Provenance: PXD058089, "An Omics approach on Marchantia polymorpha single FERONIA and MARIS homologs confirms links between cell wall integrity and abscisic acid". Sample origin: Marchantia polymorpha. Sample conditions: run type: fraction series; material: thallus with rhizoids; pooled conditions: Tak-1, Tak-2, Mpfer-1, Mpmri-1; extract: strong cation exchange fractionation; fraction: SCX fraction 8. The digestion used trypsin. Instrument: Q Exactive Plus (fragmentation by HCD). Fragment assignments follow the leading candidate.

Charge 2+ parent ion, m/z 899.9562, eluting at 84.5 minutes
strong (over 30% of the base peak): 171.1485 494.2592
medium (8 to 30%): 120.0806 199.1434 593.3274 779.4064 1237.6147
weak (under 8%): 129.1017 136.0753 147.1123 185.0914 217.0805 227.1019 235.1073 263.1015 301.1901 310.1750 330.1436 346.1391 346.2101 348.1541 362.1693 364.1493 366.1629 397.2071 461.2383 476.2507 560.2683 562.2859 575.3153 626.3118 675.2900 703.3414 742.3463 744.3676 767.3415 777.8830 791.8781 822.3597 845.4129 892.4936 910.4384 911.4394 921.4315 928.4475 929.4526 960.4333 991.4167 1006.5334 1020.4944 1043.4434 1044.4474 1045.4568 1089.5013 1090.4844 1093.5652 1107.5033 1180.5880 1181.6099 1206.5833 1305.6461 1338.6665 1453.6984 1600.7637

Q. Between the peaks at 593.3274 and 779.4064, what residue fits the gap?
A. Gap of 186.0790 observed, consistent with residue mass 186.0793 for tryptophan (W).

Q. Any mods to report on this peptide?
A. None.

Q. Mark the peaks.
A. y1 at 147.1123; y2 at 310.1750; y3 at 397.2071; y4 at 494.2592; y5 at 593.3274; y6 at 779.4064; y7 at 892.4936; y8 at 1006.5334; y9 at 1093.5652; y10 at 1180.5880; y11 at 1237.6147; y12 at 1338.6665; y13 at 1453.6984; y14 at 1600.7637; b2 at 199.1434; b3 at 346.2101; b4 at 461.2383; b5 at 562.2859; b10 at 1020.4944; b11 at 1206.5833; b12 at 1305.6461; y1-18 at 129.1017; y4-18 at 476.2507; y5-18 at 575.3153; y14-18^2 at 791.8781; a2 at 171.1485; internal PS at 185.0914; internal DT at 217.0805; internal FD-28 at 235.1073; internal FD at 263.1015; internal PSY-18 at 330.1436; internal FDT-18 at 346.1391; internal PSY at 348.1541; internal VFD at 362.1693; internal FDT at 364.1493; imm(F) at 120.0806; imm(Y) at 136.0753

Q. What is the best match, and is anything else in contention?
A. VVFDTGSSNLWVPSYK
Match confidence: near certain

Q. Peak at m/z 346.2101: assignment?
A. The peak at m/z 346.2101 is b3: the first 3 residues (VVF), charge 1+.

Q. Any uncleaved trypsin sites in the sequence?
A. No, none.